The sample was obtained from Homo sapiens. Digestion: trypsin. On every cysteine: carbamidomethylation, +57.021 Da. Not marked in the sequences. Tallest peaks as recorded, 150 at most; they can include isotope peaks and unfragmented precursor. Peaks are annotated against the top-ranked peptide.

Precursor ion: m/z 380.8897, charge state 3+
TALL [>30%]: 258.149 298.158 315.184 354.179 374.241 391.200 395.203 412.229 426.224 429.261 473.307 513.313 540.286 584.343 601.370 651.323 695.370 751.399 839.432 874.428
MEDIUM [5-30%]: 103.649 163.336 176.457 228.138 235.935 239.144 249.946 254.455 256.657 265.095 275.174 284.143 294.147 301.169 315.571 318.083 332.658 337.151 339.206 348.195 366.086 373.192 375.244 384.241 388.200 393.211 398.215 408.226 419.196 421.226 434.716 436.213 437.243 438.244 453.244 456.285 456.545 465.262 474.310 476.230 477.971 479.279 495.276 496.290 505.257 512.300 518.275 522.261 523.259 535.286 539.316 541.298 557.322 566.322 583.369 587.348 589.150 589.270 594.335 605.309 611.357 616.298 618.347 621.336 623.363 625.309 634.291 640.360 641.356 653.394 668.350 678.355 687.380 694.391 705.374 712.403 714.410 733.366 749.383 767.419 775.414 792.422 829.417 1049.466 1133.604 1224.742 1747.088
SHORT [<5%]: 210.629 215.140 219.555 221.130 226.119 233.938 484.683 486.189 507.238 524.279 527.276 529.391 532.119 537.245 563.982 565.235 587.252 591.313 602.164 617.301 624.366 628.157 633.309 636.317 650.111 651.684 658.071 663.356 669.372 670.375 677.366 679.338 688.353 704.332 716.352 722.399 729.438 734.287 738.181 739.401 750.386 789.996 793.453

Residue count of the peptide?
Residue count: 9.

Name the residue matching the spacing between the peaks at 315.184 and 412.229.
The step is 97.045; proline (P) has residue mass 97.053 and matches it.

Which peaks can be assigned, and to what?
y2 = 275.174 | y3 = 374.241 | y4 = 473.307 | y5 = 601.370 | y6 = 729.438 | b2 = 315.184 | b3 = 412.229 | b4 = 540.286 | b5 = 668.350 | b6 = 767.419 | y2-NH3 = 258.149 | y4-NH3 = 456.285 | y5-NH3 = 584.343 | y6-NH3 = 712.403 | b2-NH3 = 298.158 | b3-NH3 = 395.203 | b4-NH3 = 523.259 | b5-NH3 = 651.323 | a3 = 384.241 | a4 = 512.300 | a5 = 640.360 | internal PQ = 226.119 | internal PQQ = 354.179 | internal PQQV = 453.244 | y3 isotope = 375.244 | y4 isotope = 474.310

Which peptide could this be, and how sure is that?
KWPQQVVQK
Probability: 99%
Next best: none close

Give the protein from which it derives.
High mobility group protein HMGI-C (HMGA2, P52926), residues 82 to 90.